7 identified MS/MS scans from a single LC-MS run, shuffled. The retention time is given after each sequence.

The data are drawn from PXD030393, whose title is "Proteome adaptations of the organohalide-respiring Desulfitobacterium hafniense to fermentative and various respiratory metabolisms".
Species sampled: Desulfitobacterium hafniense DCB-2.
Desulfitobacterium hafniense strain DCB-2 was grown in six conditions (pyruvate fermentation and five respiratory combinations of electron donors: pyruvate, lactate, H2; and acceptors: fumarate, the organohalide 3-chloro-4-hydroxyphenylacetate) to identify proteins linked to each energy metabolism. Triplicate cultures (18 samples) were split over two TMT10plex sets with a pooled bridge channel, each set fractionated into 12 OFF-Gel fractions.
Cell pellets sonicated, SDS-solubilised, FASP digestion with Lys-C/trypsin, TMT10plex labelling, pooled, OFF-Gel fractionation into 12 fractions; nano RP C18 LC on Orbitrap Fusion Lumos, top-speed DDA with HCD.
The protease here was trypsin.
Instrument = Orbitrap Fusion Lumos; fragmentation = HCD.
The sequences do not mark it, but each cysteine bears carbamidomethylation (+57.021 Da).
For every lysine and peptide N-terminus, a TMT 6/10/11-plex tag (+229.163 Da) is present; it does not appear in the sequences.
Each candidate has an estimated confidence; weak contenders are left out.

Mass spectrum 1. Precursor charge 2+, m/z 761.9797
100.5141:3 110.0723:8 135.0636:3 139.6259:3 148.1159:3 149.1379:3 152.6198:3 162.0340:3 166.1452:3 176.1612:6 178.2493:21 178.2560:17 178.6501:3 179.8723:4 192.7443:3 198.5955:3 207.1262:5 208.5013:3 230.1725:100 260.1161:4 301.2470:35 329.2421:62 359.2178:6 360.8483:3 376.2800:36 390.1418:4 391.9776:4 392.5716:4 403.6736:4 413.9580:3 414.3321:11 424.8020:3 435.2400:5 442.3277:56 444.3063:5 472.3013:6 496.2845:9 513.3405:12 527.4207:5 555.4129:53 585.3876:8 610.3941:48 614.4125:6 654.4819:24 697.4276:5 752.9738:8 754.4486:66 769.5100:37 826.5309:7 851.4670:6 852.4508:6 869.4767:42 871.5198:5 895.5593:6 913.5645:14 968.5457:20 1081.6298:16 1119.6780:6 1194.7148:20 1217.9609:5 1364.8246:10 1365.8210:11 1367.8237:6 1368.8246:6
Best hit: VILVN[+0.9840]GSPHK - 99%
Ions assigned:
100.5141 3 ?
110.0723 8 imm. H
135.0636 3 ?
139.6259 3 ?
148.1159 3 ?
149.1379 3 ?
152.6198 3 ?
162.0340 3 ?
166.1452 3 ?
176.1612 6 ?
178.2493 21 ?
178.2560 17 ?
178.6501 3 ?
179.8723 4 ?
192.7443 3 ?
198.5955 3 ?
207.1262 5 ?
208.5013 3 ?
230.1725 100 cleaved tag
260.1161 4 ?
301.2470 35 a1
329.2421 62 b1
359.2178 6 ?
360.8483 3 ?
376.2800 36 y1
390.1418 4 ?
391.9776 4 ?
392.5716 4 ?
403.6736 4 ?
413.9580 3 ?
414.3321 11 a2
424.8020 3 ?
435.2400 5 y6^2
442.3277 56 b2
444.3063 5 ?
472.3013 6 ?
496.2845 9 ?
513.3405 12 y2
527.4207 5 a3
555.4129 53 b3
585.3876 8 ?
610.3941 48 y3
614.4125 6 ?
654.4819 24 b4
697.4276 5 y4
752.9738 8 precursor-H2O^2
754.4486 66 y5
769.5100 37 b5
826.5309 7 b6
851.4670 6 y6-H2O
852.4508 6 y6-NH3
869.4767 42 y6
871.5198 5 ?
895.5593 6 b7-H2O
913.5645 14 b7
968.5457 20 y7
1081.6298 16 y8
1119.6780 6 ?
1194.7148 20 y9
1217.9609 5 ?
1364.8246 10 ?
1365.8210 11 ?
1367.8237 6 ?
1368.8246 6 ?
Eluted at 77.5 min

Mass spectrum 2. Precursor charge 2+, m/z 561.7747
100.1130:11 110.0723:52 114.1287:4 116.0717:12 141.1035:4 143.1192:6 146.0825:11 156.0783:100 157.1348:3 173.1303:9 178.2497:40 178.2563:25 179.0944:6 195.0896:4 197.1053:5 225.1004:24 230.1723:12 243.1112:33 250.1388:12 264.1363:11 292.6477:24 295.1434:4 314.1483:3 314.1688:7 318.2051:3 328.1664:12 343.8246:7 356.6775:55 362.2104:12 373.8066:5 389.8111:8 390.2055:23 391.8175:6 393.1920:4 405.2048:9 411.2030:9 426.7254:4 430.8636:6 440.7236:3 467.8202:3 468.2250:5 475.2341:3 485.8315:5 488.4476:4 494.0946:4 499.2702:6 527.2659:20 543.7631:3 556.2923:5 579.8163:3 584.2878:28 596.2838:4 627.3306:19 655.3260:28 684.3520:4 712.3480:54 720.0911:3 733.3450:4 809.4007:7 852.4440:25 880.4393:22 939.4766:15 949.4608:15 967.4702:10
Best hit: CHGAGPASH - 99%
Ions assigned:
100.1130 11 ?
110.0723 52 imm. H
114.1287 4 ?
116.0717 12 ?
141.1035 4 ?
143.1192 6 ?
146.0825 11 ?
156.0783 100 y1
157.1348 3 ?
173.1303 9 ?
178.2497 40 ?
178.2563 25 ?
179.0944 6 ?
195.0896 4 internal HG
197.1053 5 ?
225.1004 24 y2-H2O
230.1723 12 cleaved tag
243.1112 33 y2
250.1388 12 ?
264.1363 11 ?
292.6477 24 ?
295.1434 4 ?
314.1483 3 y3
314.1688 7 ?
318.2051 3 ?
328.1664 12 b4^2
343.8246 7 ?
356.6775 55 b5^2
362.2104 12 a1
373.8066 5 ?
389.8111 8 ?
390.2055 23 b1
391.8175 6 ?
393.1920 4 y4-H2O
405.2048 9 b6^2
411.2030 9 y4
426.7254 4 ?
430.8636 6 ?
440.7236 3 b7^2
467.8202 3 ?
468.2250 5 y5
475.2341 3 b8-H2O^2
485.8315 5 ?
488.4476 4 ?
494.0946 4 ?
499.2702 6 a2
527.2659 20 b2
543.7631 3 ?
556.2923 5 a3
579.8163 3 ?
584.2878 28 b3
596.2838 4 y7
627.3306 19 a4
655.3260 28 b4
684.3520 4 a5
712.3480 54 b5
720.0911 3 ?
733.3450 4 y8
809.4007 7 b6
852.4440 25 a7
880.4393 22 b7
939.4766 15 a8
949.4608 15 b8-H2O
967.4702 10 b8
Eluted at 31.5 min

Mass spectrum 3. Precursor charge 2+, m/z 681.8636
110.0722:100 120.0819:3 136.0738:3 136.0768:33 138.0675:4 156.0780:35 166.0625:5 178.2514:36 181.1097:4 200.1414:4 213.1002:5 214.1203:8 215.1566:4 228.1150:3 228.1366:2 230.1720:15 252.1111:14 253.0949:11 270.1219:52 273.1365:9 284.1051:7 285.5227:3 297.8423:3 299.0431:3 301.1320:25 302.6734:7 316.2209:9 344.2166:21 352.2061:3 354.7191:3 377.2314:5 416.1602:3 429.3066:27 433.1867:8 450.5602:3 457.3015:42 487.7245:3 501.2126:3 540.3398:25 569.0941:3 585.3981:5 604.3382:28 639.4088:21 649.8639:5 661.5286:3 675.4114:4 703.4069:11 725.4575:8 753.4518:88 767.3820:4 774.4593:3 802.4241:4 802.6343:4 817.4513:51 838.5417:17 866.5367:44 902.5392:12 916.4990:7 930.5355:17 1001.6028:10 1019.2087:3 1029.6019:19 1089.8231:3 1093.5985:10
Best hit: NIM[+15.9949]VNIYHN - 99%
Ions assigned:
110.0722 100 imm. H
120.0819 3 ?
136.0738 3 ?
136.0768 33 imm. Y
138.0675 4 ?
156.0780 35 ?
166.0625 5 ?
178.2514 36 ?
181.1097 4 ?
200.1414 4 internal NI-CO
213.1002 5 ?
214.1203 8 internal VN
215.1566 4 ?
228.1150 3 ?
228.1366 2 internal NI
230.1720 15 cleaved tag
252.1111 14 y2-H2O
253.0949 11 y2-NH3
270.1219 52 y2
273.1365 9 internal YH-CO
284.1051 7 ?
285.5227 3 ?
297.8423 3 ?
299.0431 3 ?
301.1320 25 internal YH
302.6734 7 ?
316.2209 9 a1
344.2166 21 b1
352.2061 3 ?
354.7191 3 ?
377.2314 5 ?
416.1602 3 y3-NH3
429.3066 27 a2
433.1867 8 y3
450.5602 3 ?
457.3015 42 b2
487.7245 3 ?
501.2126 3 ?
540.3398 25 b3-CH4SO
569.0941 3 ?
585.3981 5 ?
604.3382 28 b3
639.4088 21 b4-CH4SO
649.8639 5 precursor-CH4SO^2
661.5286 3 ?
675.4114 4 a4
703.4069 11 b4
725.4575 8 ?
753.4518 88 b5-CH4SO
767.3820 4 ?
774.4593 3 ?
802.4241 4 ?
802.6343 4 ?
817.4513 51 b5
838.5417 17 ?
866.5367 44 b6-CH4SO
902.5392 12 a6
916.4990 7 ?
930.5355 17 b6
1001.6028 10 ?
1019.2087 3 ?
1029.6019 19 b7-CH4SO
1089.8231 3 ?
1093.5985 10 b7
Eluted at 77.9 min

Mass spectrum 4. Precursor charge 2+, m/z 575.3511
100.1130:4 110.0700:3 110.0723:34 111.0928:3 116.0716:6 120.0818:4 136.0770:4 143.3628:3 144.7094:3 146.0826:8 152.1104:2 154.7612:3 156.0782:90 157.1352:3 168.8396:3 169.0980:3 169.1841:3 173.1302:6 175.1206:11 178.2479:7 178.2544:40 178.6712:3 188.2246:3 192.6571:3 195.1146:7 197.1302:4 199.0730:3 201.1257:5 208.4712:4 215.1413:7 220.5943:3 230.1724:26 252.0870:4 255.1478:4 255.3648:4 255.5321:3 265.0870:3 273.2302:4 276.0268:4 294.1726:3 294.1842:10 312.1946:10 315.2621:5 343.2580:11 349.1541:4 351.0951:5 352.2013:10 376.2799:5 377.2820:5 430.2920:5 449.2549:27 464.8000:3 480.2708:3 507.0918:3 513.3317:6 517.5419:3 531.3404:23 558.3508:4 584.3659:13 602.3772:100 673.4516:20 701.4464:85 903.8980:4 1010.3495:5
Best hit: LSTAVPPVH - 99%
Ions assigned:
100.1130 4 ?
110.0700 3 ?
110.0723 34 imm. H
111.0928 3 ?
116.0716 6 ?
120.0818 4 ?
136.0770 4 ?
143.3628 3 ?
144.7094 3 ?
146.0826 8 ?
152.1104 2 ?
154.7612 3 ?
156.0782 90 y1
157.1352 3 ?
168.8396 3 ?
169.0980 3 ?
169.1841 3 ?
173.1302 6 ?
175.1206 11 ?
178.2479 7 ?
178.2544 40 ?
178.6712 3 ?
188.2246 3 ?
192.6571 3 ?
195.1146 7 internal PP
197.1302 4 internal VP
199.0730 3 ?
201.1257 5 ?
208.4712 4 ?
215.1413 7 ?
220.5943 3 ?
230.1724 26 cleaved tag
252.0870 4 ?
255.1478 4 y2
255.3648 4 ?
255.5321 3 ?
265.0870 3 ?
273.2302 4 ?
276.0268 4 ?
294.1726 3 ?
294.1842 10 internal VPP
312.1946 10 ?
315.2621 5 a1
343.2580 11 b1
349.1541 4 ?
351.0951 5 ?
352.2013 10 y3
376.2799 5 ?
377.2820 5 ?
430.2920 5 b2
449.2549 27 y4
464.8000 3 ?
480.2708 3 ?
507.0918 3 ?
513.3317 6 b3-H2O
517.5419 3 ?
531.3404 23 b3
558.3508 4 ?
584.3659 13 b4-H2O
602.3772 100 b4
673.4516 20 a5
701.4464 85 b5
903.8980 4 ?
1010.3495 5 ?
Eluted at 76.3 min

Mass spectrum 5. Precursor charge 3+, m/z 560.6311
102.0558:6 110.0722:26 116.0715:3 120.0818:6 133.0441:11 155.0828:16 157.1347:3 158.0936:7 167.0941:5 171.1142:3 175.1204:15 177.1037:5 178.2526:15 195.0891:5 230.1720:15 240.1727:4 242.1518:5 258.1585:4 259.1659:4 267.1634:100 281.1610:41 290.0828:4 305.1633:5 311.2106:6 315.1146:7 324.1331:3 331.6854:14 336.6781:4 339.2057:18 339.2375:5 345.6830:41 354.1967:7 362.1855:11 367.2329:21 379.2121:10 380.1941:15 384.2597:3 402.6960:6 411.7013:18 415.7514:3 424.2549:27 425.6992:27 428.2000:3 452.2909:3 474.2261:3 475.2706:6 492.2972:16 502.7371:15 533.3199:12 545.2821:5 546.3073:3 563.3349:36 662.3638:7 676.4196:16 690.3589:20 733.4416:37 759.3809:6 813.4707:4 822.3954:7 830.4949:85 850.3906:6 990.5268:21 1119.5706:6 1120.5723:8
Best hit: HGHECPGLAIGFR - 99%
Ions assigned:
102.0558 6 imm. E
110.0722 26 imm. H
116.0715 3 ?
120.0818 6 imm. F
133.0441 11 imm. C(cam)
155.0828 16 internal PG
157.1347 3 ?
158.0936 7 y1-NH3
167.0941 5 internal GH-CO
171.1142 3 internal GL
175.1204 15 y1
177.1037 5 ?
178.2526 15 ?
195.0891 5 internal GH
230.1720 15 cleaved tag
240.1727 4 ?
242.1518 5 internal GLA
258.1585 4 ?
259.1659 4 ?
267.1634 100 ?
281.1610 41 b3^2
290.0828 4 internal EC
305.1633 5 y2-NH3
311.2106 6 ?
315.1146 7 internal CPG
324.1331 3 internal GHE
331.6854 14 ?
336.6781 4 b4-H2O^2
339.2057 18 internal PGLA
339.2375 5 a1
345.6830 41 b4^2
354.1967 7 ?
362.1855 11 y3-NH3
367.2329 21 b1
379.2121 10 y3
380.1941 15 ?
384.2597 3 ?
402.6960 6 ?
411.7013 18 ?
415.7514 3 y8^2
424.2549 27 b2
425.6992 27 b5^2
428.2000 3 internal CPGL
452.2909 3 internal PGLAI
474.2261 3 b6^2
475.2706 6 y4-NH3
492.2972 16 y4
502.7371 15 b7^2
533.3199 12 a3
545.2821 5 ?
546.3073 3 y5-NH3
563.3349 36 y5
662.3638 7 a4
676.4196 16 y6
690.3589 20 b4
733.4416 37 y7
759.3809 6 ?
813.4707 4 y8-NH3
822.3954 7 a5
830.4949 85 y8
850.3906 6 b5
990.5268 21 y9
1119.5706 6 y10
1120.5723 8 ?
Eluted at 65.9 min

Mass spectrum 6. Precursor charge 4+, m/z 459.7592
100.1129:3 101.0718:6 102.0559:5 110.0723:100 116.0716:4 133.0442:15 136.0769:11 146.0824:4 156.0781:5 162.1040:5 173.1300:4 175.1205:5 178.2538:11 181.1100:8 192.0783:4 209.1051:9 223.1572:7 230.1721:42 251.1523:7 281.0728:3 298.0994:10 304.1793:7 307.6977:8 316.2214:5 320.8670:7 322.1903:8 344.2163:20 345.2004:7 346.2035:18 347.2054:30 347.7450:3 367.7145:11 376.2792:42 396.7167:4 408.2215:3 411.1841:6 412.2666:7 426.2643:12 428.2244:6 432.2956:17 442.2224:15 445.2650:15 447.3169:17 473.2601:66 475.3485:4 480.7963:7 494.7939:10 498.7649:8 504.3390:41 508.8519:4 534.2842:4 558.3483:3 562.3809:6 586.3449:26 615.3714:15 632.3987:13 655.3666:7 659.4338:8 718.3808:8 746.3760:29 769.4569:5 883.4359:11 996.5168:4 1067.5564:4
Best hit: NEICHLAHQGAK - 99%
Ions assigned:
100.1129 3 ?
101.0718 6 imm. Q
102.0559 5 imm. E
110.0723 100 imm. H
116.0716 4 ?
133.0442 15 imm. C(cam)
136.0769 11 ?
146.0824 4 ?
156.0781 5 ?
162.1040 5 ?
173.1300 4 ?
175.1205 5 ?
178.2538 11 ?
181.1100 8 internal AH-CO
192.0783 4 ?
209.1051 9 internal AH
223.1572 7 internal HL-CO
230.1721 42 cleaved tag
251.1523 7 internal HL
281.0728 3 ?
298.0994 10 internal CH
304.1793 7 ?
307.6977 8 ?
316.2214 5 a1
320.8670 7 ?
322.1903 8 internal HLA
344.2163 20 b1
345.2004 7 ?
346.2035 18 ?
347.2054 30 ?
347.7450 3 ?
367.7145 11 ?
376.2792 42 y1
396.7167 4 ?
408.2215 3 ?
411.1841 6 internal ICH
412.2666 7 ?
426.2643 12 ?
428.2244 6 ?
432.2956 17 ?
442.2224 15 b5^2
445.2650 15 a2
447.3169 17 y2
473.2601 66 b2
475.3485 4 ?
480.7963 7 ?
494.7939 10 ?
498.7649 8 b6^2
504.3390 41 y3
508.8519 4 ?
534.2842 4 b7^2
558.3483 3 a3
562.3809 6 ?
586.3449 26 b3
615.3714 15 y4-NH3
632.3987 13 y4
655.3666 7 ?
659.4338 8 ?
718.3808 8 a4
746.3760 29 b4
769.4569 5 y5
883.4359 11 b5
996.5168 4 b6
1067.5564 4 b7
Eluted at 57.8 min

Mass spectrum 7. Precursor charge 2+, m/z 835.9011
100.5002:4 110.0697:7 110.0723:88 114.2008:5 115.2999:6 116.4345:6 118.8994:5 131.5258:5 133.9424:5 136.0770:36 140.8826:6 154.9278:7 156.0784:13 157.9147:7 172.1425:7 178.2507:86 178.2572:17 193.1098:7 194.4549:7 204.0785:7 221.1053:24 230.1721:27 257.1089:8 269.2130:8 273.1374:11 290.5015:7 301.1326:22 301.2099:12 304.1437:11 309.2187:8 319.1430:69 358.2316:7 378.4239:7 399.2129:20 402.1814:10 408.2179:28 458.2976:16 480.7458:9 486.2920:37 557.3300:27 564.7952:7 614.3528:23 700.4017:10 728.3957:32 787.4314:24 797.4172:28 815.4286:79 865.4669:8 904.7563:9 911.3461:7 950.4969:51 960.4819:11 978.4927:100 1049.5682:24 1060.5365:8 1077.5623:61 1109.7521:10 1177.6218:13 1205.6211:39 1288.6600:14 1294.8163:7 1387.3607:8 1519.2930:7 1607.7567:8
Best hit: AGQAGNSYVQM[+15.9949]HY - 99%
Ions assigned:
100.5002 4 ?
110.0697 7 ?
110.0723 88 imm. H
114.2008 5 ?
115.2999 6 ?
116.4345 6 ?
118.8994 5 ?
131.5258 5 ?
133.9424 5 ?
136.0770 36 imm. Y
140.8826 6 ?
154.9278 7 ?
156.0784 13 ?
157.9147 7 ?
172.1425 7 ?
178.2507 86 ?
178.2572 17 ?
193.1098 7 ?
194.4549 7 ?
204.0785 7 ?
221.1053 24 ?
230.1721 27 cleaved tag
257.1089 8 ?
269.2130 8 ?
273.1374 11 ?
290.5015 7 ?
301.1326 22 y2-H2O
301.2099 12 b1
304.1437 11 ?
309.2187 8 ?
319.1430 69 y2
358.2316 7 b2
378.4239 7 ?
399.2129 20 ?
402.1814 10 y3-CH4SO
408.2179 28 ?
458.2976 16 a3
480.7458 9 ?
486.2920 37 b3
557.3300 27 b4
564.7952 7 ?
614.3528 23 b5
700.4017 10 a6
728.3957 32 b6
787.4314 24 a7
797.4172 28 b7-H2O
815.4286 79 b7
865.4669 8 ?
904.7563 9 ?
911.3461 7 ?
950.4969 51 a8
960.4819 11 b8-H2O
978.4927 100 b8
1049.5682 24 a9
1060.5365 8 b9-NH3
1077.5623 61 b9
1109.7521 10 ?
1177.6218 13 a10
1205.6211 39 b10
1288.6600 14 b11-CH4SO
1294.8163 7 ?
1387.3607 8 ?
1519.2930 7 ?
1607.7567 8 ?
Eluted at 61.2 min